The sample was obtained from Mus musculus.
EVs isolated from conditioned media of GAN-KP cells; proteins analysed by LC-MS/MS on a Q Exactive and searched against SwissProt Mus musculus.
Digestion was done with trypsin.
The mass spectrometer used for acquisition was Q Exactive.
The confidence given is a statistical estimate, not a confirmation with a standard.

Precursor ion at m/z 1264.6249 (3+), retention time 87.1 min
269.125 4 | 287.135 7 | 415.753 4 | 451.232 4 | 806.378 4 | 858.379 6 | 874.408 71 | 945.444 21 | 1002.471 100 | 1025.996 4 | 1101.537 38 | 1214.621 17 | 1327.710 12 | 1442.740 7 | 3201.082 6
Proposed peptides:
- GTQVGAYFGSAIALADLNNDGWQDLLVGAPYYFER (confidence 90%)
Modified residues: none; Chemical formula: C174H251N43O53; Calculated monoisotopic mass: 3790.8267 Da; Error: +6.9 ppm; Share of listed intensity explained: 93%; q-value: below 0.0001; Protein: Integrin alpha-3 (Itga3, Q62470); Position in protein: 301-335; Species: Mus musculus; Observed mass: 3790.853 Da; Order taken from the database: G1-Q3, V4-Q23, P30-Y32, F33-R35
Interpreted peaks: 451.232 = y3 +FER, 874.408 = y6 +PYY, 945.444 = y7 +A, 1002.471 = y8 +G, 1101.537 = y9 +V, 1214.621 = y10 +L, 1327.710 = y11 +L, 1442.740 = y12 +D, 287.135 = b3 +GTQ, 269.125 = b3-18, 806.378 = b8-18